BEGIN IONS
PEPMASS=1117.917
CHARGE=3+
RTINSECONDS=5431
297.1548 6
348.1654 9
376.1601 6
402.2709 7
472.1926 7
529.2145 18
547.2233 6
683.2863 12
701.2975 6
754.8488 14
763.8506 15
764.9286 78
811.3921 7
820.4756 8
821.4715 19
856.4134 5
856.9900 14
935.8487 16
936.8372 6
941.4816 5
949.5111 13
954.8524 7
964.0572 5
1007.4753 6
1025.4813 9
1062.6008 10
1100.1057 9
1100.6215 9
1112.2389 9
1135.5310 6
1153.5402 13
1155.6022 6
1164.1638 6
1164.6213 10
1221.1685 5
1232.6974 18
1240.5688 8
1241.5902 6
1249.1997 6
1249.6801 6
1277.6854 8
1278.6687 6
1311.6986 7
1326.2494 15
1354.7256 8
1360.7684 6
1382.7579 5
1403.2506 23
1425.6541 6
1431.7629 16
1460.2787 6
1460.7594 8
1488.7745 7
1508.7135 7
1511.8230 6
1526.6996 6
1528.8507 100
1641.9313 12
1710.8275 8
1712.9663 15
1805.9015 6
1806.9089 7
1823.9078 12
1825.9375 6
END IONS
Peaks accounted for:
| m/z | ion |
|---|---|
| 297.15 | internal PAQ |
| 348.17 | a5 |
| 376.16 | b5 |
| 402.27 | y4 |
| 472.19 | b7-H2O |
| 529.21 | b8-H2O |
| 547.22 | b8 |
| 683.29 | b10-H2O |
| 701.30 | b10 |
| 764.93 | y14²⁺ |
| 820.48 | y7 |
| 821.47 | y15²⁺ |
| 856.99 | y16²⁺ |
| 949.51 | y8 |
| 964.06 | y18²⁺ |
| 1007.48 | b14-H2O |
| 1025.48 | b14 |
| 1062.60 | y9 |
| 1100.11 | y21²⁺ |
| 1112.24 | p-NH3³⁺ |
| 1135.53 | b15-H2O |
| 1153.54 | b15 |
| 1232.70 | y11 |
| 1240.57 | b16 |
| 1249.20 | y24²⁺ |
| 1277.69 | y25²⁺ |
| 1326.25 | y26²⁺ |
| 1354.73 | y27²⁺ |
| 1360.77 | y12 |
| 1403.25 | y28²⁺ |
| 1425.65 | b18 |
| 1431.76 | y29²⁺ |
| 1460.28 | y30²⁺ |
| 1488.77 | y31²⁺ |
| 1508.71 | b19-H2O |
| 1511.82 | y14-NH3 |
| 1526.70 | b19 |
| 1528.85 | y14 |
| 1641.93 | y15 |
| 1710.83 | b21 |
| 1712.97 | y16 |
| 1805.90 | b22-H2O |
| 1806.91 | b22-NH3 |
| 1823.91 | b22 |
Proposed sequence: GGGGFGGGPGPGGLQSGQTIALPAQGLIEFRDALAK
Conf.: 0.99
Competing matches: none close
Formula: C148H235N43O46
Intensity explained: 79%
Bonds covered: 22 of 35
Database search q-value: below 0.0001
Neutral mass: 3350.729 Da
Order taken from the database: G1-F5, G13-L14, G17-Q18, P23-A24, G26-L27, F30-D32, A33-K36

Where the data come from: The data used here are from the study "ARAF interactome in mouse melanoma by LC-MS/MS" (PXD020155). Sample organism: Mus musculus. The sample: strain: NRAS-mutated mouse melanoma cells; material: cultured melanoma cells; medium: HAM F-12 with 10% fetal bovine serum; extract: anti-ARAF immunoprecipitation, on-bead tryptic digest. Protease: trypsin. Run on Q Exactive HF-X, fragmented with HCD.